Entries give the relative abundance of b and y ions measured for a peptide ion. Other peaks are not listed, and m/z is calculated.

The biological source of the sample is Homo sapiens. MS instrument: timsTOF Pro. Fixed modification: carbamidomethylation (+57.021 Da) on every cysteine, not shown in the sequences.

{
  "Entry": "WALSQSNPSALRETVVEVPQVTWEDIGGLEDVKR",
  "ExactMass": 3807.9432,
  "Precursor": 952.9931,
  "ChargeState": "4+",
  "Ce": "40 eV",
  "peaks": [[258.124,75.20,"b2"],[303.214,56.74,"y2"],[371.208,27.66,"b3"],[402.282,43.26,"y3"],[437.243,7.09,"y8++"],[458.240,39.01,"b4"],[493.785,62.40,"y9++"],[551.299,60.99,"y10++"],[586.298,31.20,"b5"],[646.352,17.02,"y5"],[787.373,67.38,"b7"],[816.457,47.51,"y7"],[820.923,58.89,"b15++"],[870.457,78.03,"b16++"],[873.479,13.48,"y8"],[921.473,100.00,"y16++"],[934.979,82.96,"b17++"],[984.513,34.74,"b18++"],[1035.529,63.13,"y18++"],[1101.590,46.80,"y10"],[1517.759,22.69,"y13"]]
}

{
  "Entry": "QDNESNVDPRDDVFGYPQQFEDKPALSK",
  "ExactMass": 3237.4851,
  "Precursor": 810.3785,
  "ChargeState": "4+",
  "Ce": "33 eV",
  "peaks": [[581.809,83.20,"y10++"],[643.414,32.25,"y6"],[694.364,33.54,"y12++"],[758.441,54.20,"y7"],[787.322,30.32,"b7"],[816.350,29.69,"b14++"],[844.861,45.17,"b15++"],[877.941,52.88,"y15++"],[902.349,100.00,"b8"],[999.401,34.84,"b9"],[1034.552,36.13,"y9"],[1162.610,51.61,"y10"]]
}

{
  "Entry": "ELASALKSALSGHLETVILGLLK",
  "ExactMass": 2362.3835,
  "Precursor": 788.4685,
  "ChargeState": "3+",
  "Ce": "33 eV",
  "peaks": [[243.134,55.13,"b2"],[314.171,34.57,"b3"],[543.386,57.37,"y5"],[585.324,39.70,"b6"],[689.888,89.70,"b14++"],[713.419,44.85,"b7"],[746.958,50.00,"y14++"],[754.409,21.33,"b15++"],[755.539,36.04,"y7"],[825.993,86.77,"y16++"],[856.587,50.00,"y8"],[890.041,52.20,"y17++"],[967.552,48.54,"b19++"],[985.629,66.16,"y9"],[1098.713,100.00,"y10"]]
}

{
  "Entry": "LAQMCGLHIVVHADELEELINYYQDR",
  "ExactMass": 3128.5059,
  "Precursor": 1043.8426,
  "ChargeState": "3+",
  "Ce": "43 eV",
  "peaks": [[444.228,28.39,"b4"],[456.215,12.23,"b8++"],[562.291,35.82,"b10++"],[581.268,27.08,"y4"],[604.258,27.08,"b5"],[680.355,49.78,"b12++"],[715.873,31.88,"b13++"],[744.331,39.75,"y5"],[773.387,35.82,"b14++"],[837.908,100.00,"b15++"],[858.374,36.67,"y6"],[894.450,30.57,"b16++"],[954.442,36.67,"y15++"],[958.971,29.25,"b17++"],[971.458,4.80,"y7"],[1023.493,51.95,"b18++"],[1080.035,34.50,"b19++"],[1084.542,15.72,"y8"],[1342.627,10.05,"y10"],[1699.781,10.48,"y13"]]
}

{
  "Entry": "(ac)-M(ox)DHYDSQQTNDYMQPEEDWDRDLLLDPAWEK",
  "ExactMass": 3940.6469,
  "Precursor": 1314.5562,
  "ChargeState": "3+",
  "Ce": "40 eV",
  "peaks": [[533.272,93.90,"y4"],[605.202,80.62,"b4"],[630.325,53.08,"y5"],[678.370,81.64,"y11++"],[720.229,50.00,"b5"],[745.352,100.00,"y6"],[1064.005,89.79,"y17++"],[1084.604,56.10,"y9"],[1128.034,89.79,"y18++"],[1278.469,79.59,"b10"]]
}